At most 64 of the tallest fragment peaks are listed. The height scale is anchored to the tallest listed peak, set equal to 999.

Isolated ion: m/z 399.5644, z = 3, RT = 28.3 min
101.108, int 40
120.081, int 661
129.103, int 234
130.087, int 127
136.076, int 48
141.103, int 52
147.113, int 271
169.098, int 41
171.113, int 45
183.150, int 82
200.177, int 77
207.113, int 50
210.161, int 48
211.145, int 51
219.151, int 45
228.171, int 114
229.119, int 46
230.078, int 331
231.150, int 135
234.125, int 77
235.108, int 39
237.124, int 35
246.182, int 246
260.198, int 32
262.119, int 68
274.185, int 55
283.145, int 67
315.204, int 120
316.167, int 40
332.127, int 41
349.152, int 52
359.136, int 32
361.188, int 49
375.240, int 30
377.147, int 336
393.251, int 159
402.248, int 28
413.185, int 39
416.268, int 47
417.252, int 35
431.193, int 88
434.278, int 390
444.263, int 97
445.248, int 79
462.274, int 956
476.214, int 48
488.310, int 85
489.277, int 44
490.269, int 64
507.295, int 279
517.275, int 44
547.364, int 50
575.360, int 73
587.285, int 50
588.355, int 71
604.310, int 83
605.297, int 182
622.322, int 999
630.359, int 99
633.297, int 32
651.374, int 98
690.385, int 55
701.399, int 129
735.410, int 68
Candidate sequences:
* KVSFIDNFVK, 0.99
Theoretical neutral mass: 1195.6601 Da
Bonds covered: 8 of 9
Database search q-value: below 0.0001
From protein: peptidylprolyl isomerase (slyD, Q6LZQ2)
Residues: 213-222
Neutral mass: 1195.671 Da
Annotated peaks:
101.108, int 40 <a1>
120.081, int 661 <immonium F>
129.103, int 234 <y1-18>
130.087, int 127 <y1-17>
136.076, int 48 <unknown>
141.103, int 52 <unknown>
147.113, int 271 <y1>
169.098, int 41 <unknown>
171.113, int 45 <unknown>
183.150, int 82 <unknown>
200.177, int 77 <a2>
207.113, int 50 <internal SF-28>
210.161, int 48 <b2-18>
211.145, int 51 <b2-17>
219.151, int 45 <unknown>
228.171, int 114 <b2>
229.119, int 46 <internal ID>
230.078, int 331 <internal DN>
231.150, int 135 <unknown>
234.125, int 77 <internal NF-28>
235.108, int 39 <internal SF>
237.124, int 35 <unknown>
246.182, int 246 <y2>
260.198, int 32 <unknown>
262.119, int 68 <internal NF>
274.185, int 55 <unknown>
283.145, int 67 <unknown>
315.204, int 120 <b3>
316.167, int 40 <unknown>
332.127, int 41 <unknown>
349.152, int 52 <unknown>
359.136, int 32 <unknown>
361.188, int 49 <internal NFV>
375.240, int 30 <y3-18>
377.147, int 336 <internal DNF>
393.251, int 159 <y3>
402.248, int 28 <unknown>
413.185, int 39 <unknown>
416.268, int 47 <unknown>
417.252, int 35 <unknown>
431.193, int 88 <unknown>
434.278, int 390 <a4>
444.263, int 97 <b4-18>
445.248, int 79 <b4-17>
462.274, int 956 <b4>
476.214, int 48 <internal DNFV>
488.310, int 85 <unknown>
489.277, int 44 <unknown>
490.269, int 64 <y4-17>
507.295, int 279 <y4>
517.275, int 44 <b9-17(2+)>
547.364, int 50 <a5>
575.360, int 73 <b5>
587.285, int 50 <unknown>
588.355, int 71 <unknown>
604.310, int 83 <y5-18>
605.297, int 182 <y5-17>
622.322, int 999 <y5>
630.359, int 99 <unknown>
633.297, int 32 <unknown>
651.374, int 98 <unknown>
690.385, int 55 <b6>
701.399, int 129 <unknown>
735.410, int 68 <y6>

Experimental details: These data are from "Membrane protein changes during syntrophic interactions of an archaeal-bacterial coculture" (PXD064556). Species listed for the study: Nitratidesulfovibrio vulgaris str. Hildenborough and Methanococcus maripaludis S2. Sample details: material: whole cells; medium: CCMA medium, anaerobic, 37 °C; time: stationary phase. For digestion, trypsin was used. Measured on Orbitrap Exploris 480 (HCD).